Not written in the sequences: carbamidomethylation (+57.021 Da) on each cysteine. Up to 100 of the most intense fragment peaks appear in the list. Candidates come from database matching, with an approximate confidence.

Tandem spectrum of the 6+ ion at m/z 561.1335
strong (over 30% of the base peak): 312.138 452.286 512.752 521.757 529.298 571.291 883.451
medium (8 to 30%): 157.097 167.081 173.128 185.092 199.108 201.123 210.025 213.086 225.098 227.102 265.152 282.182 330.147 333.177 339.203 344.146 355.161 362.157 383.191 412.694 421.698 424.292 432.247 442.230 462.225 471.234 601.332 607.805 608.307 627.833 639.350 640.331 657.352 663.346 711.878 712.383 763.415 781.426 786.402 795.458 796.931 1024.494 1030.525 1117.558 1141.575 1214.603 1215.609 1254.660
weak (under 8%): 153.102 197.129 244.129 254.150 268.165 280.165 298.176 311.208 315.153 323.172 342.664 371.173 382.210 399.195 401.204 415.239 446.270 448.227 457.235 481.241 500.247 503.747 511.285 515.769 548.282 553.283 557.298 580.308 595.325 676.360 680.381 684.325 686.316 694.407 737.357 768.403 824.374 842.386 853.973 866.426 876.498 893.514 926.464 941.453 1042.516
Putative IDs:
- SHHPPQGTVTVLPALGLPMTLPSFPEQPVGEK - 0.99
Mods: none
Molecular formula: C153H241N39O44S
Precursor mass error: +1.0 ppm
Intensity explained: 83%
Bonds covered: 21 of 31
Protein match: Fetuin B (fetub, A0A1S3KK24)
Fragment matches: 157.097 is internal VG, 167.081 is internal PS-H2O, 173.128 is internal TV-CO, 185.092 is internal PS, 197.129 is internal PV, 199.108 is internal PE-CO, 201.123 is internal TV, 225.098 is b_2, 227.102 is internal PE, 254.150 is internal PVG, 265.152 is y_5²⁺, 268.165 is internal GLP, 280.165 is internal LPS-H2O, 282.182 is internal LPA, 298.176 is internal LPS, 312.138 is internal PMT-H2O, 323.172 is internal PPQ, 330.147 is internal PMT, 333.177 is y_3, 339.203 is internal PALG, 342.664 is b_6²⁺, 344.146 is b_3-H2O, 355.161 is internal PEQ, 362.157 is b_3, 371.173 is b_7²⁺, 382.210 is internal QPVG, 383.191 is internal PVGE, 412.694 is b_8-H2O²⁺, 421.698 is b_8²⁺, 432.247 is y_4, 442.230 is y_8²⁺, 452.286 is internal PALGL, 462.225 is b_9-H2O²⁺, 471.234 is b_9²⁺, 481.241 is internal PPQGT, 511.285 is y_5-H2O, 512.752 is b_10-H2O²⁺, 515.769 is y_9²⁺, 521.757 is b_10²⁺, 529.298 is y_5, 571.291 is b_11²⁺, 580.308 is internal PPQGTV, 607.805 is y_11²⁺, 608.307 is internal PEQPVG, 627.833 is b_12²⁺, 639.350 is y_6-H2O, 640.331 is y_6-NH3, 657.352 is y_6, 676.360 is b_13²⁺, 684.325 is b_6, 686.316 is internal PSFPEQ, 711.878 is b_14²⁺, 712.383 is b_14²⁺ M+1, 786.402 is y_7, 796.931 is b_16²⁺, 824.374 is b_8-H2O, 842.386 is b_8, 866.426 is y_8-NH3, 883.451 is y_8, 941.453 is b_9, 1024.494 is b_10-H2O, 1030.525 is y_9, 1042.516 is b_10, 1117.558 is y_10, 1141.575 is b_11, 1214.603 is y_11, 1215.609 is y_11 M+1, 1254.660 is b_12

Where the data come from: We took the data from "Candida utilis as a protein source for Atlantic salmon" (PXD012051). Species sampled: Salmo salar. Cleavage enzyme: trypsin. Mass spectrometer used: Q Exactive.